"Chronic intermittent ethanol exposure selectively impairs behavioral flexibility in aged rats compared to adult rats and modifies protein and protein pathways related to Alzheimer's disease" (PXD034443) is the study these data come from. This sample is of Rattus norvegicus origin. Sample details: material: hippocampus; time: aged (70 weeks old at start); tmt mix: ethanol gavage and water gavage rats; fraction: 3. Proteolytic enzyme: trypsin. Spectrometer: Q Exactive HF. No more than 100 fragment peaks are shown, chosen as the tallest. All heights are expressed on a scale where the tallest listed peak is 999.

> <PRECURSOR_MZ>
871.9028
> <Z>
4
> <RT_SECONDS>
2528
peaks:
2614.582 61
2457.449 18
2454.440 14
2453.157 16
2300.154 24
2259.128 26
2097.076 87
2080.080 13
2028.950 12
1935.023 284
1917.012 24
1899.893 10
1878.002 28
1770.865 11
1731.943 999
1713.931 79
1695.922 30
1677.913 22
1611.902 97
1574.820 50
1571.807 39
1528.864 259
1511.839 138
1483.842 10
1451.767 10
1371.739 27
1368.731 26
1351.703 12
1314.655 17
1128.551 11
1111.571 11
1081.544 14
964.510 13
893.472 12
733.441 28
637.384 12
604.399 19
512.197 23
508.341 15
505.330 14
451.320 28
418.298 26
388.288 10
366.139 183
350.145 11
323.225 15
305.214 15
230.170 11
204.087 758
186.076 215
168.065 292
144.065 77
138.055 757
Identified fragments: 451.320 -> y1 +K[+304.2071] | 1111.571 -> y7 | 418.298 -> b1 +[+304.2071]-L | 505.330 -> b2 +S | 604.399 -> b3 +V | 733.441 -> b4 +E | 893.472 -> b5 +C[+57.0215] | 964.510 -> b6 +A | 138.055 -> ox HexNAc fragment | 144.065 -> ox HexNAc fragment | 168.065 -> ox HexNAc-2H2O | 186.076 -> ox HexNAc-H2O | 204.087 -> ox HexNAc | 366.139 -> ox HexHexNAc | 512.197 -> ox HexHexNAcFuc | 1528.864 -> Y0 | 1731.943 -> Y1 | 1878.002 -> Y1+Fuc | 1935.023 -> Y2 | 2097.076 -> Y3 | 2259.128 -> Y4 | 305.214 -> tag ion
Top hit: [+304.2071]-LSVEC[+57.0215]ANK[+304.2071] carrying about 1956 Da of N-glycan of unsettled composition
Conf.: highly likely, 90%
Neutral mass: 3483.582 Da